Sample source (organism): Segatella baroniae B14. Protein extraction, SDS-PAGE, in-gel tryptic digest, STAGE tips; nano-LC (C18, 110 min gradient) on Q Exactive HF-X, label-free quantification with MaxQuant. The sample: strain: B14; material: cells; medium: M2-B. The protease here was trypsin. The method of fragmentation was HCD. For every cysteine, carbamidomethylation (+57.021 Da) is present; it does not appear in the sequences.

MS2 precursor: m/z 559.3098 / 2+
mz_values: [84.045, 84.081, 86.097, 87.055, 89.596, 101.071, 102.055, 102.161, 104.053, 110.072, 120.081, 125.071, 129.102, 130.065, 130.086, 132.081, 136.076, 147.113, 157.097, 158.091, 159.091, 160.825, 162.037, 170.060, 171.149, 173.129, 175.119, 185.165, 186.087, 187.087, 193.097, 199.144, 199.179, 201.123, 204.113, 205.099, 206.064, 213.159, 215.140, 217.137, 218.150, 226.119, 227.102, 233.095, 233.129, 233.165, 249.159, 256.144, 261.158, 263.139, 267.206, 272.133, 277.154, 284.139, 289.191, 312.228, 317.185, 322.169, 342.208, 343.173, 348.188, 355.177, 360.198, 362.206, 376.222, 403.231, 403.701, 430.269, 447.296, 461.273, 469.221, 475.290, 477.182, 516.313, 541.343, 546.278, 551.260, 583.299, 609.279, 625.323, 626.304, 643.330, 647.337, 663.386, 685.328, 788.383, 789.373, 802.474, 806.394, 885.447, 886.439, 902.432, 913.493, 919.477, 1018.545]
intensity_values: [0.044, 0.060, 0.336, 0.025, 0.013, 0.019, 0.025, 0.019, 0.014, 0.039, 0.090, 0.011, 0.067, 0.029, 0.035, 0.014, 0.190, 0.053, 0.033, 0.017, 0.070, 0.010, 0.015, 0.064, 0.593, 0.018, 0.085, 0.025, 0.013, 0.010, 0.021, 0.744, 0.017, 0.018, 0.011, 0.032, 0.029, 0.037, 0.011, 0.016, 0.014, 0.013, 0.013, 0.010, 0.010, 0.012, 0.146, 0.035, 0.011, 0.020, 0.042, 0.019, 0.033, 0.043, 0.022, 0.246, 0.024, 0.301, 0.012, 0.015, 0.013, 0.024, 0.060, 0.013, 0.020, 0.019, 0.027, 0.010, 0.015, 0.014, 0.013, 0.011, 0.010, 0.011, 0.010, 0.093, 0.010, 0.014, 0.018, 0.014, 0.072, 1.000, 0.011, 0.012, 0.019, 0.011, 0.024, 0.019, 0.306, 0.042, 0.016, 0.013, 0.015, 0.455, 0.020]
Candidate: VVLYPWANR - confident, 99%
Modified residues: none | Elemental formula: C54H80N14O12 | Precursor mass error: -2.7 ppm | Matched intensity: 79% | Cleavages seen: 7 of 8 | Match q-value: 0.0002 | Organism: Segatella baroniae | Precursor neutral mass: 1116.605 Da
Annotation:
mz,ion
86.097,imm(L/I)
87.055,imm(N)
136.076,imm(Y)
158.091,y1-NH3
159.091,imm(W)
171.149,a2
175.119,y1
185.165,VL-CO internal
186.087,AN internal
199.144,b2
213.159,VL internal
249.159,LY-CO internal
256.144,PW-CO internal
272.133,y2-NH3
277.154,LY internal
284.139,PW internal
312.228,b3
322.169,y5^2
343.173,y3-NH3
355.177,PWA internal
360.198,y3
376.222,VLY internal
403.701,y6^2
447.296,a4
469.221,PWAN internal
475.290,b4
546.278,y4
626.304,y5-NH3
643.330,y5
789.373,y6-NH3
806.394,y6
919.477,y7
1018.545,y8